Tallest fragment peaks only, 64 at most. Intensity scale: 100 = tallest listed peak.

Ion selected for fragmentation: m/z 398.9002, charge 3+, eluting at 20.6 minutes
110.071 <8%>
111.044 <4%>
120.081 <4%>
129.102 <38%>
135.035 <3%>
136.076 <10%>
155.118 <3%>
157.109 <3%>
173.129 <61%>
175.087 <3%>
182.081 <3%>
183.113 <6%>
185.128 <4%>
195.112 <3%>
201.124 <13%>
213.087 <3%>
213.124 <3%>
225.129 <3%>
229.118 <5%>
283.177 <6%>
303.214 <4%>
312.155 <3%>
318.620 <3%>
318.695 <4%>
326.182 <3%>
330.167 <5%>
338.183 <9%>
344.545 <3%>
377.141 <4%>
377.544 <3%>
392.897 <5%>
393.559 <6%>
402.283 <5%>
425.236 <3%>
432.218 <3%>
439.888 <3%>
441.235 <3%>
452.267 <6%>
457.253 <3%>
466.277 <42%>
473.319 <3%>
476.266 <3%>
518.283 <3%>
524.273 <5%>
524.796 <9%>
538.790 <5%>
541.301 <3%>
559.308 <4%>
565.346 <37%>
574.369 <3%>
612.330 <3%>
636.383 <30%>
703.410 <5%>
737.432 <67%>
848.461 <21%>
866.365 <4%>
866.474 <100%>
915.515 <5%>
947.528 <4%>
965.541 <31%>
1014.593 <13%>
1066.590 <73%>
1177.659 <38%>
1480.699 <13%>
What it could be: {"KTVETAVKRY": 0.99}
Intensity explained: 72% | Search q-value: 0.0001 | Protein: Macrophage-expressed gene 1 protein (MPEG1, Q2M385)
Peak labels: 182.081: y(1); 338.183: y(2); 466.277: y(3); 565.346: y(4); 283.177: y(4)²⁺; 636.383: y(5); 318.695: y(5)²⁺; 737.432: y(6); 866.474: y(7); 965.541: y(8); 1066.590: y(9); 559.308: b(5); 225.129: y(3)-NH3²⁺; 848.461: y(7)-H2O; 947.528: y(8)-H2O; 524.796: y(9)-H2O²⁺; 213.124: b(2)-NH3; 441.235: b(4)-NH3; 541.301: b(5)-H2O; 612.330: b(6)-H2O; 392.897: precursor-H2O³⁺; 173.129: internal TV-CO; 183.113: internal TV-H2O; 201.124: internal TV; 229.118: internal VE; 312.155: internal TVE-H2O; 330.167: internal TVE; 136.076: imm. Y

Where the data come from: The sample analysed here came from Homo sapiens. Sample details: material: primary tumor tissue (colon); clinical group: colorectal adenocarcinoma; extract: HLA class I peptides (W6/32 immunoprecipitation). Digestion enzyme: none used. Note that the instrument was Orbitrap Ascend.